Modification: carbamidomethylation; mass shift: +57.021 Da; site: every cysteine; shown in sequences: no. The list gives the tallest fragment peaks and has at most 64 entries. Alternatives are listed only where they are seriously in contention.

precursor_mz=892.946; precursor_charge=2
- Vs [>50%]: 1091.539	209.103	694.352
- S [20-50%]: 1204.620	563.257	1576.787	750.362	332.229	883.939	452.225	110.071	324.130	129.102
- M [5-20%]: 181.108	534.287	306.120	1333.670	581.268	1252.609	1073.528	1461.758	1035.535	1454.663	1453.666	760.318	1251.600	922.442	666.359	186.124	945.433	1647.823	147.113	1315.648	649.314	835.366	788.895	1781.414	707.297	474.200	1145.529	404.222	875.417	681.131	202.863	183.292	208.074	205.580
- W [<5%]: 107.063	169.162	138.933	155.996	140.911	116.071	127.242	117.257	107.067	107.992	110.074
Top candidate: HADKELPMITDSDGKK (confidence 0.99)
Monoisotopic mass: 1783.8774 Da | Matched intensity: 85% | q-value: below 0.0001 | Order not fixed by the main ion series: P7-M8, S12-D13, G14-K15
Fragment ions: y10 (1091.539); b2 (209.103); b6 (694.352); y11 (1204.620); b5-H2O (563.257); y14 (1576.787); y7 (750.362); y3 (332.229); precursor-H2O 2+ (883.939); b4 (452.225); imm. H (110.071); b3 (324.130); y1-H2O (129.102); a2 (181.108); y5 (534.287); b3-H2O (306.120); y12 (1333.670); b5 (581.268); b11 iso1 (1252.609); y10-H2O (1073.528); y13 (1461.758); b9 (1035.535); b13 iso1 (1454.663); b13 (1453.666); b11 (1251.600); b8 (922.442); a6 (666.359); int(GK) (186.124); y15 (1647.823); y1 (147.113); y12-H2O (1315.648); y6 (649.314); y14 2+ (788.895)

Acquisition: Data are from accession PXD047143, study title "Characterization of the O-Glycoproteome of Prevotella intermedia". The sample comes from Prevotella intermedia ATCC 25611 = DSM 20706. Enzyme used for proteolysis: trypsin. Spectra were acquired on Orbitrap Fusion Lumos.